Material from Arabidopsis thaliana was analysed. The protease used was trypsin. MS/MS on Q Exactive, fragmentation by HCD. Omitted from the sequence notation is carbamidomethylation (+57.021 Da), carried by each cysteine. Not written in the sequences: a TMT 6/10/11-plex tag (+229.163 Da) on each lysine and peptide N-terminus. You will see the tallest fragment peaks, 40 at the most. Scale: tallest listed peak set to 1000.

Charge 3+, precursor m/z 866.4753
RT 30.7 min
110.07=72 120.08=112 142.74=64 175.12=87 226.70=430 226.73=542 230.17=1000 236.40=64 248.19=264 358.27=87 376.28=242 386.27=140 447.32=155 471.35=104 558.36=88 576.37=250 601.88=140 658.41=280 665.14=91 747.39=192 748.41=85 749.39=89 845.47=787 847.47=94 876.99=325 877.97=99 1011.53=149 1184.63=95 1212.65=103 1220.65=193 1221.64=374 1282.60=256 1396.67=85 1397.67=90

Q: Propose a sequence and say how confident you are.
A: GVCSNFLCDLKPGDEAK, probability 0.99

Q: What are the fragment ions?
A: Imm-F at 120.08, whole tag at 230.17, a2 at 358.27, y1 at 376.28, b2 at 386.27, y2 at 447.32, int(LK) at 471.35, y3-H2O at 558.36, y3 at 576.37, y7++ at 601.88, y8++ at 658.41, b5 at 747.39, y5 at 748.41, y6 at 845.47, b11++ at 876.99, b14++ at 1011.53, b9 at 1282.60

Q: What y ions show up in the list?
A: y1, y2, y3, y5, y6, y7 and y8.